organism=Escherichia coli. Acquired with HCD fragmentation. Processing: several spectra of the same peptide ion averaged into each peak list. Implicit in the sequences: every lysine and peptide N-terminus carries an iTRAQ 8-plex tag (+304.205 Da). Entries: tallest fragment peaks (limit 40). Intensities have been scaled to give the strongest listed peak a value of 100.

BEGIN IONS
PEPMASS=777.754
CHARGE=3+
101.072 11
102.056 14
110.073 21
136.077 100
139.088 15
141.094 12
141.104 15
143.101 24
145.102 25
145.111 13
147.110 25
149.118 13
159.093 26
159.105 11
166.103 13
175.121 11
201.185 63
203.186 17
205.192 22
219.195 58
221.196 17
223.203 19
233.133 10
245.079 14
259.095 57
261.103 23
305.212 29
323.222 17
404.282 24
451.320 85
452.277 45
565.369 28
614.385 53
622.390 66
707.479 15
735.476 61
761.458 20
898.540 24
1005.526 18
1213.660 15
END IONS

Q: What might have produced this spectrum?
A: FLGIYSNNLDEFYK (high)

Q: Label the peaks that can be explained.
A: 451.320 (y1), 614.385 (y2), 761.458 (y3), 1005.526 (y5), 565.369 (b2), 622.390 (b3), 735.476 (b4), 898.540 (b5), 1213.660 (b8), 707.479 (a4), 245.079 (internal DE), 102.056 (Imm-E), 136.077 (Imm-Y), 305.212 (whole tag)

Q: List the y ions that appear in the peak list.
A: y1, y2, y3 and y5.

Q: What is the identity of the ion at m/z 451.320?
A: At m/z 451.320 the ion is y1, which denotes the last residue (K), charge 1+.

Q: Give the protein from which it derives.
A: Polyphosphate kinase (ppk, P0A7B1), residues 38 to 51.

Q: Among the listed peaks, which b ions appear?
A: b2, b3, b4, b5 and b8.